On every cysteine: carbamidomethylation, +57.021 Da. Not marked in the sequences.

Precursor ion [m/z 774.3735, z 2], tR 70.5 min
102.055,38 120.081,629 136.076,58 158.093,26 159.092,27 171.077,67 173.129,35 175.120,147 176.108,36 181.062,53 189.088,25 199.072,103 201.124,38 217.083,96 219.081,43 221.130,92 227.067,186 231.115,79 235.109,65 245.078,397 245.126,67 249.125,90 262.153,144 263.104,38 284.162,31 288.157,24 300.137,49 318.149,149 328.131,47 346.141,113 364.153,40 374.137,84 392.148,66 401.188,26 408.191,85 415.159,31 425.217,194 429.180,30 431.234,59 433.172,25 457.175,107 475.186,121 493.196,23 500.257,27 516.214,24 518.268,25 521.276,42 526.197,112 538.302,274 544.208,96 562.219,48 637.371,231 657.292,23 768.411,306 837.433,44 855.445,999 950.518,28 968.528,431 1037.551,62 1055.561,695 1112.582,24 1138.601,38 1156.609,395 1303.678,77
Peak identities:
- 175.120: y1 +R
- 262.153: y2 +S
- 425.217: y3 +Y
- 538.302: y4 +L
- 637.371: y5 +V
- 768.411: y6 +M
- 855.445: y7 +S
- 968.528: y8 +L
- 1055.561: y9 +S
- 1156.609: y10 +T
- 1303.678: y11 +F
- 245.078: b2 +ED
- 392.148: b3 +F
- 493.196: b4 +T
- 158.093: y1-NH3
- 245.126: y2-NH3
- 408.191: y3-NH3
- 521.276: y4-NH3
- 837.433: y7-H2O
- 950.518: y8-H2O
- 1037.551: y9-H2O
- 1138.601: y10-H2O
- 227.067: b2-H2O
- 374.137: b3-H2O
- 475.186: b4-H2O
- 562.219: b5-H2O
- 102.055: a1
- 217.083: a2
- 364.153: a3
- 171.077: internal TS-H2O
- 173.129: internal SL-CO
- 189.088: internal TS
- 201.124: internal SL
- 219.081: internal SM
- 221.130: internal FT-CO
- 231.115: internal FT-H2O
- 235.109: internal DF-CO
- 249.125: internal FT
- 263.104: internal DF
- 288.157: internal SLS
- 318.149: internal SMV
- 431.234: internal LSMV
- 120.081: F immonium
- 136.076: Y immonium
Peptide: EDFTSLSMVLYSR - confident
Bonds covered: 11 of 12
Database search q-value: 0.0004
Stretches of unproven order: E1-D2

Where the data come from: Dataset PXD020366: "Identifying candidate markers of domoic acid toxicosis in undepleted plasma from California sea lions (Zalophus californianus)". Sample source (organism): Zalophus californianus. Experimental condition: material: plasma, undepleted. Protein digestion was performed with trypsin. Instrument for these spectra: Orbitrap Fusion Lumos.